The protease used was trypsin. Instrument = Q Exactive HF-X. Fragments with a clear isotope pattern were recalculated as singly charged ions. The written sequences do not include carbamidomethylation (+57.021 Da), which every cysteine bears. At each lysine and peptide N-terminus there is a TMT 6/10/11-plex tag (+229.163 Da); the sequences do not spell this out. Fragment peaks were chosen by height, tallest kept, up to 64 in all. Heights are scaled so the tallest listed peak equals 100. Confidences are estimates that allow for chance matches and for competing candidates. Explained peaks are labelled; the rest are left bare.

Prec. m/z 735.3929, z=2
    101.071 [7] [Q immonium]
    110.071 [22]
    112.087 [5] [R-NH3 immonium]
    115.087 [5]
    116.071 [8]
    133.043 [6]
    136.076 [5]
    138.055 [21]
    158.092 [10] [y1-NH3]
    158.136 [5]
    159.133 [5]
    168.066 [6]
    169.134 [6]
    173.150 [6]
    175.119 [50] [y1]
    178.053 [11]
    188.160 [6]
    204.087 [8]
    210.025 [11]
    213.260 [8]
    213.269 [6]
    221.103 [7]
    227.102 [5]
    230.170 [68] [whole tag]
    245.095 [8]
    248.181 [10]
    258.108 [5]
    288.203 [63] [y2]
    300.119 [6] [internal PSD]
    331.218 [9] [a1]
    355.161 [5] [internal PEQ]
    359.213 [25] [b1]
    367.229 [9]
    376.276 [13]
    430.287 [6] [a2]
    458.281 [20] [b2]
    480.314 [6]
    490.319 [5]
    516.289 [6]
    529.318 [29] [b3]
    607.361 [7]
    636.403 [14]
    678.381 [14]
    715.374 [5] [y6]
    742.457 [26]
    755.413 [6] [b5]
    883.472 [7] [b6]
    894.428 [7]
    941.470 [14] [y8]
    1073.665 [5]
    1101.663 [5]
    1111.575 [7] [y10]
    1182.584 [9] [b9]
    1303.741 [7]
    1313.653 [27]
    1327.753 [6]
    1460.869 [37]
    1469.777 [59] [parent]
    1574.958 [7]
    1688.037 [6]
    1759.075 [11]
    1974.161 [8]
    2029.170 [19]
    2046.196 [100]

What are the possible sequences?
EVAPEQPSDLR
Chance of being right: 99%

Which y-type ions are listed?
y1, y2, y6, y8 and y10.

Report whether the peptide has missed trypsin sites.
Missed sites: 0.

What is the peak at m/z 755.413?
The ion b5 gives the peak at m/z 755.413; it corresponds to the first 5 residues (EVAPE), charge 1+.

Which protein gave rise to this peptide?
Matrix metalloproteinase-23 (MMP23B, O75900), residues 131 to 141.